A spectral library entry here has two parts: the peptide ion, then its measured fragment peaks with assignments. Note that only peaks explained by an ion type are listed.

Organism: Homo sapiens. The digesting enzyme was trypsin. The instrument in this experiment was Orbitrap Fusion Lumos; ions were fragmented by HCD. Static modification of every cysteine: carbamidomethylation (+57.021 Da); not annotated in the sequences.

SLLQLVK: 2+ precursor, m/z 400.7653
129.102 5 (y1-H2O)
130.086 4 (y1-NH3)
147.112 10 (y1)
173.128 100 (a2)
185.165 2 (int LV-CO)
199.180 4 (int LL-CO)
201.123 17 (b2)
213.159 1 (int LV)
214.154 2 (int LQ-CO)
227.175 1 (int LL)
242.149 27 (int LQ)
246.181 10 (y2)
296.196 2 (b3-H2O)
300.707 2 (y5 2+)
314.207 2 (b3)
341.218 4 (int QLV)
355.233 25 (int LLQ)
359.265 15 (y3)
454.301 5 (int LQLV)
469.312 6 (y4-H2O)
470.296 9 (y4-NH3)
487.323 15 (y4)
583.381 1 (y5-NH3)
600.406 85 (y5)
713.490 4 (y6)
Probability correct: 99%